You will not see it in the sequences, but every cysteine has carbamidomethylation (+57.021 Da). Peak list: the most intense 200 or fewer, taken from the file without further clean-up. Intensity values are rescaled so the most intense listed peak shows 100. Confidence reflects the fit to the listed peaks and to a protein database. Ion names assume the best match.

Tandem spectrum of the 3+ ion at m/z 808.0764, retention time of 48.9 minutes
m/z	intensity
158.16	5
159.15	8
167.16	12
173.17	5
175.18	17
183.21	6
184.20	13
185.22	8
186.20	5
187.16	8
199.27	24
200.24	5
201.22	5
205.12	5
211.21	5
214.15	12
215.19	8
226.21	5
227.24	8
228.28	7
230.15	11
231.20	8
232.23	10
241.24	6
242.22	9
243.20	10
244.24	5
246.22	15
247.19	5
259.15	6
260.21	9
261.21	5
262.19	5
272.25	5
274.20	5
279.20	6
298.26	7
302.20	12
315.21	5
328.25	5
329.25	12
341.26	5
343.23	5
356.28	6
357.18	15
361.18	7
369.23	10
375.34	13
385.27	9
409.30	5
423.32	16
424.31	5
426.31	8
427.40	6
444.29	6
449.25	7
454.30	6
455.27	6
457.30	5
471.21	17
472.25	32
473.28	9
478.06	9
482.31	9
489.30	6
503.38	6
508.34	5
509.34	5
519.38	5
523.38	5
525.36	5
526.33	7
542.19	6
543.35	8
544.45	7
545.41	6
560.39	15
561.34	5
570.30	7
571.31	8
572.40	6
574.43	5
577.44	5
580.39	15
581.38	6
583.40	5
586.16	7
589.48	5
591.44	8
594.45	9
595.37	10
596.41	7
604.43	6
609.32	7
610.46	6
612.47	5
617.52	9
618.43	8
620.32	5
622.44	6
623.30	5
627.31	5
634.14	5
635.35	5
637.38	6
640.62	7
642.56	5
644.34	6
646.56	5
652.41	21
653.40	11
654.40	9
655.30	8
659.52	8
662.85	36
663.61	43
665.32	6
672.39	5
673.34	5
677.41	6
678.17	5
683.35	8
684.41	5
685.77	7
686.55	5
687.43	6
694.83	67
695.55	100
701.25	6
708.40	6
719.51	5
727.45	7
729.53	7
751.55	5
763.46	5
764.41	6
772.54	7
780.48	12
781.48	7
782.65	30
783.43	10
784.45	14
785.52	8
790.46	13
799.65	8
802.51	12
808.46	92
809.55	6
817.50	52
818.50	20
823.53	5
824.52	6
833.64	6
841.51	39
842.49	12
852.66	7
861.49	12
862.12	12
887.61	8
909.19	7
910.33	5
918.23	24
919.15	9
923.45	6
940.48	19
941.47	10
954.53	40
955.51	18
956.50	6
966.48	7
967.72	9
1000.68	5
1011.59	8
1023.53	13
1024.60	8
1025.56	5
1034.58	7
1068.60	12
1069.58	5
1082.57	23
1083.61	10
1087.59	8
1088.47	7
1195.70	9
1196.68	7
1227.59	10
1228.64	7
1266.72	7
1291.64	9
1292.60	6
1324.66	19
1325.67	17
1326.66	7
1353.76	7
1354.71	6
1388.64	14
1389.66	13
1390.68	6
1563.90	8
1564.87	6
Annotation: [(817.50, "y7"), (954.53, "y8"), (841.51, "b8-H2O"), (472.25, "b4-NH3 or y4-H2O"), (782.65, "y14^2"), (918.23, "y17^2"), (1082.57, "y9"), (818.50, "y7 13C"), (955.51, "y8 13C"), (471.21, "b4-H2O"), (175.18, "y1"), (357.18, "b3-NH3 or y3-H2O"), (246.22, "y2"), (375.34, "y3"), (861.49, "y16^2"), (842.49, "b8-H2O 13C"), (1227.59, "b12"), (232.23, "a2"), (1083.61, "y9 13C"), (242.22, "b2-H2O"), (260.21, "b2"), (1195.70, "y10"), (967.72, "y18^2"), (591.44, "y5"), (1563.90, "y14"), (571.31, "b5-NH3"), (1353.76, "y12"), (1266.72, "y11"), (1228.64, "b12 13C"), (1196.68, "y10 13C"), (489.30, "b4"), (1564.87, "y14 13C"), (1354.71, "y12 13C"), (158.16, "y1-NH3")]
Top hit: QMNDVLGTPLSALKHPETDEAR
Confidence: 99%
Modified residues: none
Elemental formula: C102H168N30O36S
Share of listed intensity explained: 25%
Bonds covered: 15 of 21
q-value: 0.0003
Protein: Reiske iron-sulfur protein, mitochondrial (Tb09.211.4700, Q38D40)
Residues the ladder does not order: Q1-M2, N3-D4, G7-T8, P9-L10, P16-E17, T18-D19

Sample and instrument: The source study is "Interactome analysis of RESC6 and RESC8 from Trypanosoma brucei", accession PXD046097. The biological source of the sample is Trypanosoma brucei. Sample conditions: strain: procyclic form 29-13; material: mitochondrial extract; extract: streptavidin pulldown of biotinylated proteins; genotype: RESC6-TurboID, RESC14 RNAi. Protease for the digest: trypsin. MS/MS on Orbitrap Fusion Lumos, fragmentation by HCD. Fragment tolerance: 0.5 m/z.